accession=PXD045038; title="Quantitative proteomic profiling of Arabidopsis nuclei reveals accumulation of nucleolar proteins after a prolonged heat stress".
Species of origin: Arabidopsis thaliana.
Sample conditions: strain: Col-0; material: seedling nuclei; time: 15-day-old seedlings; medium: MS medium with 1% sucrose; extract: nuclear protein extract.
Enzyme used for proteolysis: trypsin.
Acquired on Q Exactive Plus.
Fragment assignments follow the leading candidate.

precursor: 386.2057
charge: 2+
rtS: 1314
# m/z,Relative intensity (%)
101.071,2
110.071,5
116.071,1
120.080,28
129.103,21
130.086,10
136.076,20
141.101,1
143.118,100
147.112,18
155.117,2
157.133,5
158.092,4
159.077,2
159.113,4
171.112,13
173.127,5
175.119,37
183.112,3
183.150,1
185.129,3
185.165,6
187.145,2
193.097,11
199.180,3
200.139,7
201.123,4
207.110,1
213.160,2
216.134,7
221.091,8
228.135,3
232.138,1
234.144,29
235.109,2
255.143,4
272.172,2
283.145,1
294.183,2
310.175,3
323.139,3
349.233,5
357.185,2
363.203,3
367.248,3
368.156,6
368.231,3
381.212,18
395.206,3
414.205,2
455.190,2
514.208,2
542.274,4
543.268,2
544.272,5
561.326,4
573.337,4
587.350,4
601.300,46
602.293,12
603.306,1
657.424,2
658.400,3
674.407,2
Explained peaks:
y_1 +K	147.112
y_2 +S	234.144
y_3 +F	381.212
y_4 +Y	544.272
y_5 +G	601.300
b_2 +GL	171.112
b_3 +G	228.135
y_1-H2O	129.103
y_1-NH3	130.086
y_2-H2O	216.134
y_3-H2O	363.203
a_2	143.118
a_3	200.139
internal-GY-CO	193.097
internal-FS-CO	207.110
internal-GY	221.091
internal-FS	235.109
internal-GYFS	455.190
immonium F	120.080
immonium Y	136.076
Call: GLGYFSK
Posterior probability: 99%
Other contenders: n/a
Modified residues: none | Formula: C37H54N8O10 | Theoretical neutral mass: 770.3963 Da | Backbone bonds with an ion: 5 of 6 | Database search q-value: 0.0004